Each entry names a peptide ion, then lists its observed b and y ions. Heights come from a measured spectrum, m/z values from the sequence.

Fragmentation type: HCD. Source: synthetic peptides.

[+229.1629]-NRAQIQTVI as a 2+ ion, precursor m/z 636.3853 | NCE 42
MZ 132.102 RelativeIntensity 100 ann y1
MZ 231.170 RelativeIntensity 90 ann y2
MZ 344.213 RelativeIntensity 50 ann b1
MZ 350.209 RelativeIntensity 300 ann b4 2+
MZ 406.751 RelativeIntensity 150 ann b5 2+
MZ 470.780 RelativeIntensity 1000 ann b6 2+
MZ 500.314 RelativeIntensity 70 ann b2
MZ 521.304 RelativeIntensity 440 ann b7 2+
MZ 570.838 RelativeIntensity 100 ann b8 2+
MZ 571.351 RelativeIntensity 140 ann b3
MZ 699.410 RelativeIntensity 120 ann b4
MZ 812.494 RelativeIntensity 110 ann b5
MZ 940.553 RelativeIntensity 110 ann b6
MZ 1041.600 RelativeIntensity 60 ann b7

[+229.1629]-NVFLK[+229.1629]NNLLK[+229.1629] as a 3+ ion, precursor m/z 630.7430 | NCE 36
MZ 344.213 RelativeIntensity 750 ann b1
MZ 376.276 RelativeIntensity 1000 ann y1
MZ 443.282 RelativeIntensity 680 ann b2
MZ 489.360 RelativeIntensity 840 ann y2
MZ 530.850 RelativeIntensity 500 ann b5 2+
MZ 587.871 RelativeIntensity 400 ann b6 2+
MZ 590.350 RelativeIntensity 520 ann b3
MZ 594.397 RelativeIntensity 430 ann y6 2+
MZ 602.444 RelativeIntensity 350 ann y3
MZ 644.893 RelativeIntensity 940 ann b7 2+
MZ 650.939 RelativeIntensity 380 ann y7 2+
MZ 701.435 RelativeIntensity 800 ann b8 2+
MZ 703.434 RelativeIntensity 300 ann b4
MZ 716.487 RelativeIntensity 350 ann y4
MZ 724.474 RelativeIntensity 920 ann y8 2+
MZ 757.977 RelativeIntensity 580 ann b9 2+
MZ 774.008 RelativeIntensity 480 ann y9 2+
MZ 830.530 RelativeIntensity 580 ann y5
MZ 1060.692 RelativeIntensity 30 ann b5
MZ 1174.735 RelativeIntensity 30 ann b6
MZ 1187.788 RelativeIntensity 80 ann y6
MZ 1288.778 RelativeIntensity 30 ann b7
MZ 1300.872 RelativeIntensity 50 ann y7
MZ 1401.862 RelativeIntensity 40 ann b8
MZ 1447.940 RelativeIntensity 30 ann y8

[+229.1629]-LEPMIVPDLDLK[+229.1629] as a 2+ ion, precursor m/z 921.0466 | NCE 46
MZ 343.254 RelativeIntensity 970 ann b1
MZ 376.276 RelativeIntensity 430 ann y1
MZ 472.297 RelativeIntensity 1000 ann b2
MZ 489.360 RelativeIntensity 660 ann y2
MZ 569.350 RelativeIntensity 360 ann b3
MZ 604.387 RelativeIntensity 90 ann y3
MZ 700.390 RelativeIntensity 640 ann b4
MZ 717.471 RelativeIntensity 140 ann y4
MZ 813.474 RelativeIntensity 190 ann b5
MZ 832.498 RelativeIntensity 30 ann y5
MZ 929.551 RelativeIntensity 200 ann y6
MZ 1028.619 RelativeIntensity 30 ann y7

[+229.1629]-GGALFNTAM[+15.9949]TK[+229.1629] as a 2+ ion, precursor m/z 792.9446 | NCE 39
MZ 287.192 RelativeIntensity 200 ann b1
MZ 344.213 RelativeIntensity 277 ann b2
MZ 376.276 RelativeIntensity 984 ann y1
MZ 415.250 RelativeIntensity 1000 ann b3
MZ 477.323 RelativeIntensity 446 ann y2
MZ 528.334 RelativeIntensity 846 ann b4
MZ 624.359 RelativeIntensity 31 ann y3
MZ 675.403 RelativeIntensity 461 ann b5
MZ 695.396 RelativeIntensity 31 ann y4
MZ 789.446 RelativeIntensity 415 ann b6
MZ 796.444 RelativeIntensity 31 ann y5
MZ 890.493 RelativeIntensity 231 ann b7
MZ 910.487 RelativeIntensity 31 ann y6
MZ 961.530 RelativeIntensity 215 ann b8
MZ 1057.555 RelativeIntensity 15 ann y7

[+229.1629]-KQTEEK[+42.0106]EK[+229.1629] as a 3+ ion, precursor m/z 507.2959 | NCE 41
MZ 243.666 RelativeIntensity 20 ann b2 2+
MZ 294.189 RelativeIntensity 20 ann b3 2+
MZ 338.216 RelativeIntensity 60 ann y3 2+
MZ 376.276 RelativeIntensity 940 ann y1
MZ 486.324 RelativeIntensity 570 ann b2
MZ 505.318 RelativeIntensity 1000 ann y2
MZ 587.371 RelativeIntensity 110 ann b3
MZ 675.424 RelativeIntensity 330 ann y3
MZ 716.414 RelativeIntensity 120 ann b4
MZ 804.466 RelativeIntensity 190 ann y4
MZ 845.457 RelativeIntensity 90 ann b5
MZ 933.509 RelativeIntensity 40 ann y5

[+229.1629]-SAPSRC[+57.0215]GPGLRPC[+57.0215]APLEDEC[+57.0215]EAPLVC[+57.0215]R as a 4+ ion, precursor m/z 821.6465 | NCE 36
MZ 175.119 RelativeIntensity 240 ann y1
MZ 317.202 RelativeIntensity 50 ann b1
MZ 322.681 RelativeIntensity 200 ann y5 2+
MZ 335.150 RelativeIntensity 110 ann y2
MZ 358.200 RelativeIntensity 30 ann y6 2+
MZ 364.716 RelativeIntensity 160 ann b5 2+
MZ 388.239 RelativeIntensity 90 ann b2
MZ 434.218 RelativeIntensity 140 ann y3
MZ 444.732 RelativeIntensity 60 ann b6 2+
MZ 456.917 RelativeIntensity 50 ann b11 3+
MZ 473.242 RelativeIntensity 40 ann b7 2+
MZ 502.736 RelativeIntensity 20 ann y8 2+
MZ 542.612 RelativeIntensity 50 ann b13 3+
MZ 547.302 RelativeIntensity 120 ann y4
MZ 550.279 RelativeIntensity 30 ann b9 2+
MZ 566.291 RelativeIntensity 110 ann b14 3+
MZ 572.324 RelativeIntensity 20 ann b4
MZ 598.642 RelativeIntensity 50 ann b15 3+
MZ 606.821 RelativeIntensity 60 ann b10 2+
MZ 636.336 RelativeIntensity 80 ann b16 3+
MZ 644.355 RelativeIntensity 960 ann y5
MZ 679.350 RelativeIntensity 240 ann b17 3+
MZ 684.872 RelativeIntensity 40 ann b11 2+
MZ 715.392 RelativeIntensity 510 ann y6
MZ 717.693 RelativeIntensity 1000 ann b18 3+
MZ 728.425 RelativeIntensity 30 ann b5
MZ 760.707 RelativeIntensity 340 ann b19 3+
MZ 799.377 RelativeIntensity 250 ann y21 3+
MZ 813.414 RelativeIntensity 60 ann b13 2+
MZ 814.050 RelativeIntensity 220 ann b20 3+
MZ 844.435 RelativeIntensity 310 ann y7
MZ 857.065 RelativeIntensity 650 ann b21 3+
MZ 880.744 RelativeIntensity 460 ann b22 3+
MZ 945.477 RelativeIntensity 170 ann b7
MZ 950.789 RelativeIntensity 90 ann b24 3+
MZ 954.001 RelativeIntensity 40 ann b16 2+
MZ 966.116 RelativeIntensity 50 ann y25 3+
MZ 989.795 RelativeIntensity 30 ann y26 3+
MZ 1004.465 RelativeIntensity 340 ann y8
MZ 1018.522 RelativeIntensity 70 ann b17 2+
MZ 1037.156 RelativeIntensity 80 ann b26 3+
MZ 1076.036 RelativeIntensity 180 ann b18 2+
MZ 1133.508 RelativeIntensity 390 ann y9
MZ 1140.557 RelativeIntensity 120 ann b19 2+
MZ 1170.051 RelativeIntensity 50 ann y20 2+
MZ 1198.561 RelativeIntensity 90 ann y21 2+
MZ 1248.535 RelativeIntensity 190 ann y10
MZ 1278.577 RelativeIntensity 100 ann y22 2+
MZ 1285.093 RelativeIntensity 110 ann b21 2+
MZ 1320.612 RelativeIntensity 110 ann b22 2+
MZ 1377.577 RelativeIntensity 100 ann y11
MZ 1587.714 RelativeIntensity 80 ann y13

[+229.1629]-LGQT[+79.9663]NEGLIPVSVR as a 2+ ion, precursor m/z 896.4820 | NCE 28
MZ 175.119 RelativeIntensity 300 ann y1
MZ 274.187 RelativeIntensity 50 ann y2
MZ 343.254 RelativeIntensity 330 ann b1
MZ 361.219 RelativeIntensity 150 ann y3
MZ 400.276 RelativeIntensity 110 ann b2
MZ 528.334 RelativeIntensity 150 ann b3
MZ 557.341 RelativeIntensity 1000 ann y5
MZ 670.425 RelativeIntensity 180 ann y6
MZ 709.348 RelativeIntensity 100 ann b4
MZ 783.509 RelativeIntensity 50 ann y7
MZ 823.391 RelativeIntensity 30 ann b5
MZ 840.530 RelativeIntensity 380 ann y8
MZ 952.434 RelativeIntensity 140 ann b6
MZ 969.573 RelativeIntensity 90 ann y9
MZ 1009.455 RelativeIntensity 50 ann b7
MZ 1083.616 RelativeIntensity 600 ann y10
MZ 1122.539 RelativeIntensity 160 ann b8
MZ 1235.623 RelativeIntensity 460 ann b9
MZ 1431.745 RelativeIntensity 50 ann b11
MZ 1449.710 RelativeIntensity 100 ann y13

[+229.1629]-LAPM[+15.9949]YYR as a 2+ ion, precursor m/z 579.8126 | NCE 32
MZ 175.119 RelativeIntensity 1000 ann y1
MZ 338.182 RelativeIntensity 80 ann y2
MZ 343.254 RelativeIntensity 580 ann b1
MZ 414.291 RelativeIntensity 840 ann b2
MZ 501.246 RelativeIntensity 110 ann y3
MZ 658.380 RelativeIntensity 320 ann b4
MZ 745.334 RelativeIntensity 100 ann y5
MZ 816.371 RelativeIntensity 90 ann y6
MZ 821.443 RelativeIntensity 210 ann b5

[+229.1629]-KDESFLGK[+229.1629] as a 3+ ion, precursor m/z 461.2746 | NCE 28
MZ 273.694 RelativeIntensity 70 ann y3 2+
MZ 301.671 RelativeIntensity 10 ann b3 2+
MZ 345.187 RelativeIntensity 20 ann b4 2+
MZ 376.276 RelativeIntensity 90 ann y1
MZ 418.721 RelativeIntensity 20 ann b5 2+
MZ 433.297 RelativeIntensity 1000 ann y2
MZ 455.266 RelativeIntensity 20 ann y6 2+
MZ 473.292 RelativeIntensity 80 ann b2
MZ 475.263 RelativeIntensity 10 ann b6 2+
MZ 546.381 RelativeIntensity 270 ann y3
MZ 602.335 RelativeIntensity 70 ann b3
MZ 689.367 RelativeIntensity 160 ann b4
MZ 693.450 RelativeIntensity 20 ann y4
MZ 836.435 RelativeIntensity 160 ann b5

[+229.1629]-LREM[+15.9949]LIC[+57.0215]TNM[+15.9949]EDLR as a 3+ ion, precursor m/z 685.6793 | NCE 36
MZ 175.119 RelativeIntensity 160 ann y1
MZ 250.181 RelativeIntensity 20 ann b2 2+
MZ 288.203 RelativeIntensity 1000 ann y2
MZ 314.703 RelativeIntensity 40 ann b3 2+
MZ 343.254 RelativeIntensity 20 ann b1
MZ 388.220 RelativeIntensity 20 ann b4 2+
MZ 403.230 RelativeIntensity 40 ann y3
MZ 444.762 RelativeIntensity 20 ann b5 2+
MZ 501.304 RelativeIntensity 30 ann b6 2+
MZ 532.273 RelativeIntensity 20 ann y4
MZ 581.320 RelativeIntensity 30 ann b7 2+
MZ 631.844 RelativeIntensity 20 ann b8 2+
MZ 688.865 RelativeIntensity 40 ann b9 2+
MZ 793.351 RelativeIntensity 20 ann y6
MZ 884.417 RelativeIntensity 30 ann b12 2+
MZ 894.399 RelativeIntensity 20 ann y7
MZ 1001.602 RelativeIntensity 10 ann b6
MZ 1054.429 RelativeIntensity 30 ann y8

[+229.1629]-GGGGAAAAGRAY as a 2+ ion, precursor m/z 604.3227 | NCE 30
MZ 182.081 RelativeIntensity 100 ann y1
MZ 253.118 RelativeIntensity 190 ann y2
MZ 287.192 RelativeIntensity 110 ann b1
MZ 344.213 RelativeIntensity 50 ann b2
MZ 401.235 RelativeIntensity 40 ann b3
MZ 409.219 RelativeIntensity 20 ann y3
MZ 458.256 RelativeIntensity 40 ann b4
MZ 466.241 RelativeIntensity 50 ann y4
MZ 478.267 RelativeIntensity 1000 ann b10 2+
MZ 513.786 RelativeIntensity 350 ann b11 2+
MZ 529.293 RelativeIntensity 130 ann b5
MZ 537.278 RelativeIntensity 60 ann y5
MZ 600.330 RelativeIntensity 290 ann b6
MZ 608.315 RelativeIntensity 50 ann y6
MZ 671.367 RelativeIntensity 360 ann b7
MZ 679.352 RelativeIntensity 70 ann y7
MZ 742.405 RelativeIntensity 200 ann b8
MZ 750.389 RelativeIntensity 30 ann y8
MZ 799.426 RelativeIntensity 70 ann b9
MZ 807.411 RelativeIntensity 30 ann y9
MZ 864.432 RelativeIntensity 40 ann y10
MZ 921.454 RelativeIntensity 50 ann y11

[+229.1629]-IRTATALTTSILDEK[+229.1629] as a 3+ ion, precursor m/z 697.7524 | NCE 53
MZ 250.181 RelativeIntensity 210 ann b2 2+
MZ 253.163 RelativeIntensity 60 ann y2 2+
MZ 336.224 RelativeIntensity 60 ann b4 2+
MZ 343.254 RelativeIntensity 700 ann b1
MZ 376.276 RelativeIntensity 1000 ann y1
MZ 386.748 RelativeIntensity 520 ann b5 2+
MZ 422.266 RelativeIntensity 610 ann b6 2+
MZ 478.808 RelativeIntensity 300 ann b7 2+
MZ 499.355 RelativeIntensity 170 ann b2
MZ 505.318 RelativeIntensity 770 ann y2
MZ 529.332 RelativeIntensity 130 ann b8 2+
MZ 620.345 RelativeIntensity 380 ann y3
MZ 671.440 RelativeIntensity 60 ann b4
MZ 733.429 RelativeIntensity 180 ann y4
MZ 772.488 RelativeIntensity 340 ann b5
MZ 843.525 RelativeIntensity 320 ann b6
MZ 956.609 RelativeIntensity 100 ann b7

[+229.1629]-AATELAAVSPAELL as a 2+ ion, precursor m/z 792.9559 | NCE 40
MZ 132.102 RelativeIntensity 60 ann y1
MZ 245.186 RelativeIntensity 90 ann y2
MZ 301.207 RelativeIntensity 110 ann b1
MZ 372.244 RelativeIntensity 130 ann b2
MZ 374.229 RelativeIntensity 10 ann y3
MZ 473.292 RelativeIntensity 150 ann b3
MZ 542.318 RelativeIntensity 50 ann y5
MZ 602.335 RelativeIntensity 740 ann b4
MZ 715.419 RelativeIntensity 730 ann b5
MZ 786.456 RelativeIntensity 960 ann b6
MZ 857.493 RelativeIntensity 1000 ann b7
MZ 956.561 RelativeIntensity 280 ann b8
MZ 1043.593 RelativeIntensity 140 ann b9